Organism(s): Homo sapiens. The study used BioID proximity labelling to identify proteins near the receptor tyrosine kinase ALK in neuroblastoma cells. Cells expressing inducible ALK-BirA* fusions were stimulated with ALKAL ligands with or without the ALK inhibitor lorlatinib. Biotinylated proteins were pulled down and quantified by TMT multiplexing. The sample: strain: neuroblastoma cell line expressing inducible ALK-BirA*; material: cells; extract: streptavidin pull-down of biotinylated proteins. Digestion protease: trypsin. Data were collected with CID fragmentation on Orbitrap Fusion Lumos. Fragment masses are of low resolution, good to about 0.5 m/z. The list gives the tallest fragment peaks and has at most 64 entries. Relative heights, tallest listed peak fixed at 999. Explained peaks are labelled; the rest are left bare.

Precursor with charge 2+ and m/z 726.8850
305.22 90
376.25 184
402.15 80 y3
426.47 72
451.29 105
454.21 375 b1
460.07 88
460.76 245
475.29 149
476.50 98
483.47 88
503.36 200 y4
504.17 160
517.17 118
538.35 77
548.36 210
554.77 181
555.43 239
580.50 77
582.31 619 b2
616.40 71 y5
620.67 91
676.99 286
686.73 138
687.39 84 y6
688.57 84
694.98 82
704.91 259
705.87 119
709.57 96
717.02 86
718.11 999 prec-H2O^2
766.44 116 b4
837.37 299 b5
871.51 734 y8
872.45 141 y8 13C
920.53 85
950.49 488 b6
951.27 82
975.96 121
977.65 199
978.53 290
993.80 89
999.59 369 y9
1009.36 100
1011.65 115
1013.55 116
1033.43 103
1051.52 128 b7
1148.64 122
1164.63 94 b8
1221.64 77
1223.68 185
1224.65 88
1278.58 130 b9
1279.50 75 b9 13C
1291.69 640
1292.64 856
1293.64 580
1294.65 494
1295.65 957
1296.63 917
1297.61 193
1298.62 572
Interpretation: (tmtpro)-C(mmts)QPSAITLNR (confidence 99%)
Chemical formula: C54[13C]7H106N16[15N]2O18S2
Mass error: +0.3 ppm
Explained intensity: 32%
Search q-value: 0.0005
Protein: Nuclear protein localization protein 4 homolog (NPLOC4, Q8TAT6)
Protein's organism: Homo sapiens
Neutral mass: 1451.755 Da